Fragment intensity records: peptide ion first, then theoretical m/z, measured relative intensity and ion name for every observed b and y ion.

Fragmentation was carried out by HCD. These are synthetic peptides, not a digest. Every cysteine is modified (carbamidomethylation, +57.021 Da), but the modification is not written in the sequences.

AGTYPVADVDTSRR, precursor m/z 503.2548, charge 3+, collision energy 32
	129.066 (int. 4) b2
	175.119 (int. 7) y1
	230.114 (int. 8) b3
	260.154 (int. 3) y4 2+
	367.201 (int. 6) y6 2+
	393.177 (int. 1) b4
	424.715 (int. 1) y7 2+
	460.233 (int. 7) y8 2+
	509.767 (int. 7) y9 2+
	519.300 (int. 4) y4
	558.294 (int. 100) y10 2+
	634.327 (int. 2) y5
	639.826 (int. 15) y11 2+
	690.349 (int. 6) y12 2+
	718.860 (int. 5) y13 2+
	733.395 (int. 2) y6

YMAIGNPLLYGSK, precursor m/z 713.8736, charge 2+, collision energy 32
	147.113 (int. 5) y1
	234.145 (int. 4) y2
	291.166 (int. 16) y3
	295.111 (int. 100) b2
	366.148 (int. 69) b3
	389.229 (int. 5) y7 2+
	454.230 (int. 41) y4
	479.232 (int. 1) b4
	531.303 (int. 1) y10 2+
	536.254 (int. 1) b5
	567.314 (int. 21) y5
	632.342 (int. 1) y12 2+
	680.398 (int. 4) y6
	777.451 (int. 68) y7
	860.433 (int. 2) b8
	891.493 (int. 16) y8
	948.515 (int. 96) y9
	1061.599 (int. 35) y10
	1132.636 (int. 68) y11
	1263.677 (int. 5) y12

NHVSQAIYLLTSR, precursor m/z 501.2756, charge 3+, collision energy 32
	175.119 (int. 11) y1
	238.645 (int. 1) y4 2+
	252.109 (int. 19) b2
	262.151 (int. 9) y2
	283.638 (int. 3) b5 2+
	295.187 (int. 1) y5 2+
	319.156 (int. 7) b6 2+
	351.178 (int. 22) b3
	363.199 (int. 43) y3
	375.698 (int. 4) b7 2+
	376.719 (int. 1) y6 2+
	438.210 (int. 6) b4
	457.230 (int. 2) b8 2+
	476.283 (int. 86) y4
	566.268 (int. 26) b5
	589.367 (int. 60) y5
	637.305 (int. 100) b6
	664.354 (int. 1) b12 2+
	750.389 (int. 43) b7
	752.430 (int. 97) y6
	865.514 (int. 6) y7
	913.453 (int. 15) b8
	936.551 (int. 2) y8
	1026.537 (int. 2) b9

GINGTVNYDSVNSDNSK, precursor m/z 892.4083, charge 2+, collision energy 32
	147.113 (int. 5) y1
	171.113 (int. 16) b2
	234.145 (int. 10) y2
	285.156 (int. 14) b3
	342.177 (int. 11) b4
	348.188 (int. 20) y3
	443.225 (int. 10) b5
	463.215 (int. 15) y4
	542.293 (int. 5) b6
	550.247 (int. 31) y5
	656.336 (int. 2) b7
	664.290 (int. 61) y6
	763.358 (int. 18) y7
	807.356 (int. 3) y15 2+
	850.390 (int. 50) y8
	934.427 (int. 2) b9
	965.417 (int. 74) y9
	1120.527 (int. 1) b11
	1128.480 (int. 53) y10
	1242.523 (int. 100) y11
	1341.592 (int. 41) y12
	1442.639 (int. 8) y13
	1499.661 (int. 10) y14
	1613.704 (int. 3) y15

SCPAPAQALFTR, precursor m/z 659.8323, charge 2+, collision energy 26
	175.119 (int. 3) y1
	248.070 (int. 51) b2
	276.167 (int. 1) y2
	345.123 (int. 5) b3
	416.160 (int. 15) b4
	423.235 (int. 3) y3
	452.256 (int. 51) y8 2+
	487.775 (int. 4) y9 2+
	536.301 (int. 100) y10 2+
	607.356 (int. 4) y5
	616.316 (int. 6) y11 2+
	735.415 (int. 5) y6
	806.452 (int. 2) y7
	903.505 (int. 84) y8
	974.542 (int. 9) y9
	1071.595 (int. 100) y10

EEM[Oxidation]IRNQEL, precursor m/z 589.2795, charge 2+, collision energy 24
	132.102 (int. 43) y1
	259.092 (int. 24) b2
	261.145 (int. 20) y2
	389.203 (int. 7) y3
	395.182 (int. 12) b6 2+
	406.128 (int. 24) b3
	459.211 (int. 21) b7 2+
	460.237 (int. 15) y7 2+
	503.246 (int. 11) y4
	519.212 (int. 6) b4
	523.732 (int. 100) b8 2+
	524.758 (int. 6) y8 2+
	659.347 (int. 91) y5
	675.313 (int. 18) b5
	772.431 (int. 41) y6
	789.356 (int. 16) b6
	917.415 (int. 42) b7
	919.467 (int. 44) y7
	1046.457 (int. 20) b8

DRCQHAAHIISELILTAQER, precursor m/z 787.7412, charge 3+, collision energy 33
	175.119 (int. 28) y1
	349.145 (int. 5) b5 2+
	384.664 (int. 7) b6 2+
	420.182 (int. 9) b7 2+
	432.220 (int. 4) y3
	488.712 (int. 100) b8 2+
	503.257 (int. 5) y4
	545.254 (int. 42) b9 2+
	560.225 (int. 3) b4
	601.796 (int. 18) b10 2+
	604.305 (int. 19) y5
	645.312 (int. 8) b11 2+
	697.283 (int. 3) b5
	709.833 (int. 23) b12 2+
	717.389 (int. 28) y6
	766.375 (int. 18) b13 2+
	768.321 (int. 8) b6
	822.917 (int. 4) b14 2+
	830.473 (int. 23) y7
	839.358 (int. 30) b7
	943.557 (int. 16) y8
	976.417 (int. 8) b8
	1045.544 (int. 4) y18 2+
	1072.600 (int. 8) y9
	1159.632 (int. 30) y10
	1272.716 (int. 24) y11
	1385.800 (int. 5) y12

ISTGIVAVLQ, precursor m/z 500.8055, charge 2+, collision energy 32
	147.076 (int. 100) y1
	260.160 (int. 26) y2
	741.451 (int. 41) b8
	854.535 (int. 22) b9
	887.520 (int. 37) y9

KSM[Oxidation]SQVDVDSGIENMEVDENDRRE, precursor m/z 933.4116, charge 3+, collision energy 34
	148.060 (int. 3) y1
	216.134 (int. 11) b2
	230.635 (int. 65) y3 2+
	288.148 (int. 2) y4 2+
	304.162 (int. 12) y2
	345.170 (int. 20) y5 2+
	409.691 (int. 48) y6 2+
	450.202 (int. 3) b4
	460.263 (int. 44) y3
	516.739 (int. 14) y8 2+
	578.260 (int. 3) b5
	581.260 (int. 5) y9 2+
	632.298 (int. 3) b12 2+
	646.780 (int. 6) y10 2+
	677.329 (int. 7) b6
	689.333 (int. 6) y5
	703.802 (int. 21) y11 2+
	768.323 (int. 5) y12 2+
	792.356 (int. 12) b7
	818.375 (int. 18) y6
	819.361 (int. 8) b15 2+
	824.865 (int. 4) y13 2+
	853.376 (int. 14) y14 2+
	891.424 (int. 5) b8
	896.892 (int. 100) y15 2+
	933.416 (int. 63) b17 2+
	954.405 (int. 28) y16 2+
	1003.940 (int. 47) y17 2+
	1006.451 (int. 3) b9
	1032.470 (int. 3) y8
	1061.453 (int. 50) y18 2+
	1110.987 (int. 30) y19 2+
	1112.473 (int. 4) b20 2+
	1150.505 (int. 4) b11
	1175.017 (int. 6) y20 2+
	1218.533 (int. 18) y21 2+
	1248.037 (int. 3) b22 2+
	1292.554 (int. 3) y10
	1335.566 (int. 6) y23 2+

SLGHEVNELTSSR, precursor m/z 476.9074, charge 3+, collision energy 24
	175.095 (int. 1) y3 2+
	175.119 (int. 1) y1
	201.123 (int. 4) b2
	225.619 (int. 5) y4 2+
	258.145 (int. 1) b3
	262.151 (int. 3) y2
	262.627 (int. 1) b5 2+
	282.161 (int. 3) y5 2+
	312.161 (int. 1) b6 2+
	349.183 (int. 22) y3
	369.182 (int. 4) b7 2+
	395.204 (int. 2) b4
	403.704 (int. 1) y7 2+
	433.704 (int. 18) b8 2+
	450.231 (int. 100) y4
	490.246 (int. 3) b9 2+
	517.759 (int. 1) y9 2+
	524.246 (int. 3) b5
	540.770 (int. 4) b10 2+
	563.315 (int. 19) y5
	586.289 (int. 1) y10 2+
	614.799 (int. 8) y11 2+
	623.315 (int. 7) b6
	671.341 (int. 1) y12 2+
	692.357 (int. 4) y6
	737.358 (int. 7) b7
	806.400 (int. 1) y7
	866.400 (int. 31) b8
	905.469 (int. 1) y8
	979.484 (int. 2) b9
	1034.511 (int. 1) y9

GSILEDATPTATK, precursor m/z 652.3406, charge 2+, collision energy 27
	145.061 (int. 1) b2
	147.113 (int. 2) y1
	248.160 (int. 7) y2
	258.145 (int. 34) b3
	319.198 (int. 4) y3
	371.229 (int. 15) b4
	420.245 (int. 2) y4
	467.230 (int. 1) y9 2+
	500.271 (int. 6) b5
	517.298 (int. 41) y5
	523.772 (int. 8) y10 2+
	580.314 (int. 3) y11 2+
	615.298 (int. 2) b6
	618.346 (int. 22) y6
	623.830 (int. 1) y12 2+
	686.336 (int. 2) b7
	689.383 (int. 24) y7
	787.383 (int. 4) b8
	804.410 (int. 70) y8
	933.452 (int. 100) y9
	985.484 (int. 1) b10
	1046.536 (int. 48) y10
	1056.521 (int. 1) b11
	1157.568 (int. 1) b12
	1159.620 (int. 1) y11

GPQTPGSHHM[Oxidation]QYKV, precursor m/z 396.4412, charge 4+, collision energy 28
	118.086 (int. 27) y1
	155.081 (int. 88) b2
	246.181 (int. 45) y2
	283.140 (int. 24) b3
	342.673 (int. 11) y5 2+
	384.188 (int. 40) b4
	400.526 (int. 88) y10 3+
	409.245 (int. 22) y3
	411.202 (int. 19) y6 2+
	434.208 (int. 6) y11 3+
	450.210 (int. 15) b9 2+
	476.894 (int. 5) y12 3+
	479.732 (int. 24) y7 2+
	523.248 (int. 19) y8 2+
	537.303 (int. 13) y4
	551.759 (int. 88) y9 2+
	600.285 (int. 100) y10 2+
	625.294 (int. 25) b7
	650.809 (int. 6) y11 2+
	684.339 (int. 16) y5
	821.397 (int. 23) y6

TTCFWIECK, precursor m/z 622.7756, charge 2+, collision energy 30
	147.113 (int. 53) y1
	203.103 (int. 68) b2
	307.143 (int. 52) y2
	363.133 (int. 15) b3
	436.186 (int. 52) y3
	521.728 (int. 50) y7 2+
	549.270 (int. 57) y4
	735.349 (int. 89) y5
	882.418 (int. 79) y6
	1042.448 (int. 100) y7